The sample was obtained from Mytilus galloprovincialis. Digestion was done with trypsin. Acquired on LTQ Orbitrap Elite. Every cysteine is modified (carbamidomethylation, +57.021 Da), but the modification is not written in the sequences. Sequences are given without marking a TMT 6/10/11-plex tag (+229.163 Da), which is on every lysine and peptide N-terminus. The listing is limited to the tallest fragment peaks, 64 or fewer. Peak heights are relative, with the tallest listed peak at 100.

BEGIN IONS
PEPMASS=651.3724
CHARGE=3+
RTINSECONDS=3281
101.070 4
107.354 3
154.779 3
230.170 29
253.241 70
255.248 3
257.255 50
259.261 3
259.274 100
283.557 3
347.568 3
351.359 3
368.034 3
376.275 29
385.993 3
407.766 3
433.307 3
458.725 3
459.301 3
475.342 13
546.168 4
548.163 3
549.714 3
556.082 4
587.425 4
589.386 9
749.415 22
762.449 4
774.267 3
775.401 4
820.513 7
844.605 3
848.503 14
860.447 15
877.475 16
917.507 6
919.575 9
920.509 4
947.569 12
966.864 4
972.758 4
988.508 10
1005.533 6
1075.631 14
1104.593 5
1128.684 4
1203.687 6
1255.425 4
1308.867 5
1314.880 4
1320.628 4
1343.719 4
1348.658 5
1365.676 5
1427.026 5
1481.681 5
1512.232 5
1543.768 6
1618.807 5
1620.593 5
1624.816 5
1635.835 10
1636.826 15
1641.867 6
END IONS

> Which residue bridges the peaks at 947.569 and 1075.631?
Gap 128.062: glutamine (Q), residue mass 128.059.

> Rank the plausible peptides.
KCTVQQCNVK
How sure: 0.99

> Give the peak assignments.
y1 (376.275), y2 (475.342), y3 (589.386), y4 (749.415), y5 (877.475), y6 (1005.533), y7 (1104.593), y9 (1365.676), b1 (587.425), b3 (848.503), b4 (947.569), b5 (1075.631), b6 (1203.687), y5-NH3 (860.447), y6-NH3 (988.508), y9-NH3 (1348.658), a3 (820.513), a4 (919.575), imm Q (101.070), tag ion (230.170)